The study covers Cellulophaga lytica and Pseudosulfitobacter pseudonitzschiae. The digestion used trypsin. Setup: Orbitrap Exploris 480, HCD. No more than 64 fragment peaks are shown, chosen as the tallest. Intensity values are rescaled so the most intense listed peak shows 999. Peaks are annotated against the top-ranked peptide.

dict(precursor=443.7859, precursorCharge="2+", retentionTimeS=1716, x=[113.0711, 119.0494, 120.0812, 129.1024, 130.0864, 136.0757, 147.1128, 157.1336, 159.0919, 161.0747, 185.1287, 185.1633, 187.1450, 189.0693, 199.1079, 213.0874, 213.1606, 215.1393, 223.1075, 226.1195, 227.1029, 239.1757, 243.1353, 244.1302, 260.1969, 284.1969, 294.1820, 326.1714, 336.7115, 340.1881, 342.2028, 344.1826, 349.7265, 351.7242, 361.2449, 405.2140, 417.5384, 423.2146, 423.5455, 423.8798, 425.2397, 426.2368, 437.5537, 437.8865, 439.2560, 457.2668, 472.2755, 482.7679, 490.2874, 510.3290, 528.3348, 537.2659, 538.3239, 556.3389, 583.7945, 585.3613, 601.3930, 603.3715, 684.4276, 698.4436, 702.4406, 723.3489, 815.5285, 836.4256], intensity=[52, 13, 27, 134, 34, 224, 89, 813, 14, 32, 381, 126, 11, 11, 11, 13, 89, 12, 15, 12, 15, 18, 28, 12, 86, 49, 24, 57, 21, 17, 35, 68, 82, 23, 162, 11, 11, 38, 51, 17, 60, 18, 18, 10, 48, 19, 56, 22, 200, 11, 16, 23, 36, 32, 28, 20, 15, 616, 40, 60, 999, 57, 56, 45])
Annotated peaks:
147.1128	y1+
260.1969	y2+
361.2449	y3+
490.2874	y4+
603.3715	y5+
702.4406	y6+
351.7242	y6++
815.5285	y7+
185.1287	b2+
284.1969	b3+
129.1024	y1-H2O+
130.0864	y1-NH3+
472.2755	y4-H2O+
585.3613	y5-H2O+
684.4276	y6-H2O+
157.1336	a2+
185.1633	internal LV-CO
187.1450	internal TL-CO
213.1606	internal LV
215.1393	internal TL
243.1353	internal LE
326.1714	internal LET-H2O
342.2028	internal VLE
344.1826	internal LET
457.2668	internal LETL
Proposed peptides: {"ALVLETLK": 0.99}
PTMs: none; Mass error: +4.2 ppm; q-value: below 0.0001; Organism: Cellulophaga lytica; Residues whose order the peaks leave open: none